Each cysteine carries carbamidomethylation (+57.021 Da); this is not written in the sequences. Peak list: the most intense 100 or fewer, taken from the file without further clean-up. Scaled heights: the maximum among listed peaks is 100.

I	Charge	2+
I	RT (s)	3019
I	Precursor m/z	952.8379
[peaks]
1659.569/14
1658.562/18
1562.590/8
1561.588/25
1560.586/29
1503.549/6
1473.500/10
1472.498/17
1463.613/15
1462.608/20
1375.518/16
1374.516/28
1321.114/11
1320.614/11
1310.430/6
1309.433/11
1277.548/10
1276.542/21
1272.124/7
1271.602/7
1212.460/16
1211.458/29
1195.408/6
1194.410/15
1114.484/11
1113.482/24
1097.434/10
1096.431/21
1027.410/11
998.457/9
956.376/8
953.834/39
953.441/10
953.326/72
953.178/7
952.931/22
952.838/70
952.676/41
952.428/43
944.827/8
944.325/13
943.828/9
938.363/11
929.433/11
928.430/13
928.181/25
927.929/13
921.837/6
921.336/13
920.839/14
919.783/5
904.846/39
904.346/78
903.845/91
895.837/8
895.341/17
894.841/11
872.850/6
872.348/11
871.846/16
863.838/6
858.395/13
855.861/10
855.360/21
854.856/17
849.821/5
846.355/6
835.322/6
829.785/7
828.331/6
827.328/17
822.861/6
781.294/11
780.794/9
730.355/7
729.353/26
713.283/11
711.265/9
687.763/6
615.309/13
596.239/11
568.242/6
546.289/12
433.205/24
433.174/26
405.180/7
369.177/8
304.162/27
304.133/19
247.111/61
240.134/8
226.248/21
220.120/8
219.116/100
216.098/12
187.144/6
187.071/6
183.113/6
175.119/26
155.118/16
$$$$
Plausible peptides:
1) M[+15.9949]VGEYDS[+79.9663]AENS[+79.9663]LEER: high, 99%
Chemical formula: C70H111N19O37P2S
Calculated mass: 1903.6584 Da
Precursor error: +1.5 ppm
Share of listed intensity explained: 60%
Cleavages seen: 13 of 14
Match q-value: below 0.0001
Observed mass: 1903.661 Da
Order not shown by the fragments: M1-V2
Fragment annotation:
175.119	y1
304.162	y2
433.205	y3
546.289	y4
713.283	y5
827.328	y6
956.376	y7
1027.410	y8
1194.410	y9
1309.433	y10
1658.562	y13
829.785	y13^2
247.111	b2
304.133	b3
433.174	b4
596.239	b5
711.265	b6
615.309	y5-98
729.353	y6-98
858.395	y7-98
938.363	y7-18
1096.431	y9-98
1211.458	y10-98
687.763	y11-98^2
1560.586	y13-98
780.794	y13-98^2
183.113	b2-64
240.134	b3-64
369.177	b4-64
219.116	a2
405.180	a4
568.242	a5
903.845	parent-98^2
920.839	parent-64^2
943.828	parent-18^2
944.325	parent-17^2
952.838	parent^2
187.071	internal GE
220.120	a2 M+1
730.355	y6-98 M+1
781.294	y13-98^2 M+1
828.331	y6 M+1
904.346	parent-98^2 M+1
904.846	parent-98^2 M+2
921.336	parent-64^2 M+1
921.837	parent-64^2 M+2
944.827	parent-17^2 M+1
1097.434	y9-98 M+1
1195.408	y9 M+1
1212.460	y10-98 M+1
1310.430	y10 M+1
1561.588	y13-98 M+1
1562.590	y13-98 M+2
1659.569	y13 M+1

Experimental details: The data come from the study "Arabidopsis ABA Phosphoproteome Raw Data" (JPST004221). Sampled organism(s): Arabidopsis thaliana. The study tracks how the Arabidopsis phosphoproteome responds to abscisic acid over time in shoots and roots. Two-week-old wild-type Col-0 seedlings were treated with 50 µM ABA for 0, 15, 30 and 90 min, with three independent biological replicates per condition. Protein digestion was performed with trypsin. Fragmentation by HCD; spectra measured on Q Exactive.